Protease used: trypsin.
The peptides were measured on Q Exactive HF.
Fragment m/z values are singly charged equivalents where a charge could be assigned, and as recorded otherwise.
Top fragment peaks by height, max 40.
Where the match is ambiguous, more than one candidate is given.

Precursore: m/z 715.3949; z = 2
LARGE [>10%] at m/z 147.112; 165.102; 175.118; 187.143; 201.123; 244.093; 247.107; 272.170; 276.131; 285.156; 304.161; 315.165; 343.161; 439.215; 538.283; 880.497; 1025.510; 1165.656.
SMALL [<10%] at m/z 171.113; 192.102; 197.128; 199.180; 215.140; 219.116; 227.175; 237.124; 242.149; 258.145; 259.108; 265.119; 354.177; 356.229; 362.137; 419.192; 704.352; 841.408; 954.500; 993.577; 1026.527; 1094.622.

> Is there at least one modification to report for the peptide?
None to report.

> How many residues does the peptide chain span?
It has 13 residues.

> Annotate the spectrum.
y1+ = 175.118; a2+ = 237.124; b2-H2O+ = 247.107; b2+ = 265.119; y2+ = 272.170; QVG internal = 285.156; b4-H2O+ = 419.192; y8+ = 880.497; y9+ = 993.577; y10+ = 1094.622; y11+ = 1165.656

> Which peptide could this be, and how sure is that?
YTATLPNQVGIPR
P(correct): 0.99

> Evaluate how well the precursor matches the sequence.
With a calculated m/z of 715.3935, the error comes to +1.9 ppm.

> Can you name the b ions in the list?
b2.

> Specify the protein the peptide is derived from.
WD repeat-containing protein 72 (WDR72, Q3MJ13), residues 874 to 886.

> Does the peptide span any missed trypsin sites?
No, none.